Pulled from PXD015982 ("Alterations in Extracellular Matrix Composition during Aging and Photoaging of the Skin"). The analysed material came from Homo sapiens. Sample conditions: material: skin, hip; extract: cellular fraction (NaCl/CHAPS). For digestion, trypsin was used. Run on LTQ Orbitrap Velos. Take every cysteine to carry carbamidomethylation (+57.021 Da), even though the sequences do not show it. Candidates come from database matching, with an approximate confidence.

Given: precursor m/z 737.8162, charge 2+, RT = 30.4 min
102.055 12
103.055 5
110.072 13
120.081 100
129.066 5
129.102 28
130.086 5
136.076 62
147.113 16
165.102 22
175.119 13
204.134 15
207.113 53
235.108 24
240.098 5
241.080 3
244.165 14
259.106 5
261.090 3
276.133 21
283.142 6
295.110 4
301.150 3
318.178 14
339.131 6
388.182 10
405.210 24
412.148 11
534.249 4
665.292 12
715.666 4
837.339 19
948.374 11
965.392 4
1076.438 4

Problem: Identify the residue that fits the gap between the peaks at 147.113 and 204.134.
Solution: Gap of 57.021 observed, consistent with residue mass 57.021 for glycine (G).

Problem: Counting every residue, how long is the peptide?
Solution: A total of 13 residues.

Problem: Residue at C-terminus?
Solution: It is lysine (K).

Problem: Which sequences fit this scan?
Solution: AYFQQGDMESNGK
Reliability: 0.99
Close rivals: nothing close

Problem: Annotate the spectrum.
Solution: 102.055 [imm E] | 120.081 [imm F] | 129.102 [y(1)-H2O] | 130.086 [y(1)-NH3] | 136.076 [imm Y] | 147.113 [y(1)] | 204.134 [y(2)] | 207.113 [a(2)] | 235.108 [b(2)] | 259.106 [int. SNG] | 261.090 [int. ME] | 276.133 [int. FQ] | 301.150 [y(3)-NH3] | 318.178 [y(3)] | 388.182 [y(4)-NH3] | 405.210 [y(4)] | 534.249 [y(5)] | 665.292 [y(6)] | 837.339 [y(8)] | 948.374 [y(9)-NH3] | 965.392 [y(9)] | 1076.438 [y(10)-NH3]

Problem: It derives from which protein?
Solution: Glucose-6-phosphate isomerase (GPI, P06744), residues 350 to 362.